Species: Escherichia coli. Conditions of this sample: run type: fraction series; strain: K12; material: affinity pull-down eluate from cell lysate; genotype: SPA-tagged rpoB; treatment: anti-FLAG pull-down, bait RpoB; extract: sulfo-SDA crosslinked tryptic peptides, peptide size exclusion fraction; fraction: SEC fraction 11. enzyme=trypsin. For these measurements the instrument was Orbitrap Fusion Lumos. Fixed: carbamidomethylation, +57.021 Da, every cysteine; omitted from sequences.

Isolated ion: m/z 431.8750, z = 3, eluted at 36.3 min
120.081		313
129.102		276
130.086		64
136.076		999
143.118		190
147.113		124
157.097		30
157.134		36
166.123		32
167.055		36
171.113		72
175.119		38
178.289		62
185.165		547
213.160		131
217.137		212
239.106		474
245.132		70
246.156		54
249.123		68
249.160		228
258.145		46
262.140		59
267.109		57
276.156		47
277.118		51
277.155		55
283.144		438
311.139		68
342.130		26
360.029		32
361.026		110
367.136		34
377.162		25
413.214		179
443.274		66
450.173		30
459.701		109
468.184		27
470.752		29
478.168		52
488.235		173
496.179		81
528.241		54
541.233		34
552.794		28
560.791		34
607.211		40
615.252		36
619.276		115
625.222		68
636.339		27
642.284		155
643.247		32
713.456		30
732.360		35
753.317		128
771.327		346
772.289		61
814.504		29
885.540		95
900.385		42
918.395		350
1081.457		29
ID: VLYFENDHEK [0.99]
Mass error: -0.4 ppm; Cleavages seen: 8 of 9; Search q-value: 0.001; Species: Escherichia coli; Measured neutral mass: 1292.603 Da
Labelled peaks:
120.081		313 immonium F
129.102		276 y1-18
130.086		64 y1-17
136.076		999 immonium Y
143.118		190 none
147.113		124 y1
157.097		30 none
157.134		36 none
166.123		32 none
167.055		36 none
171.113		72 none
175.119		38 none
178.289		62 none
185.165		547 a2
213.160		131 b2
217.137		212 none
239.106		474 none
245.132		70 none
246.156		54 none
249.123		68 int FE-28
249.160		228 int LY-28
258.145		46 y2-18
262.140		59 none
267.109		57 int HE
276.156		47 y2
277.118		51 int FE
277.155		55 int LY
283.144		438 int YF-28
311.139		68 int YF
342.130		26 none
360.029		32 none
361.026		110 none
367.136		34 int NDH
377.162		25 y6-18^2+
413.214		179 y3
443.274		66 none
450.173		30 none
459.701		109 y7^2+
468.184		27 none
470.752		29 none
478.168		52 none
488.235		173 none
496.179		81 int ENDH
528.241		54 y4
541.233		34 y8^2+
552.794		28 none
560.791		34 none
607.211		40 none
615.252		36 none
619.276		115 none
625.222		68 none
636.339		27 none
642.284		155 y5
643.247		32 none
713.456		30 none
732.360		35 none
753.317		128 y6-18
771.327		346 y6
772.289		61 none
814.504		29 none
885.540		95 none
900.385		42 y7-18
918.395		350 y7
1081.457		29 y8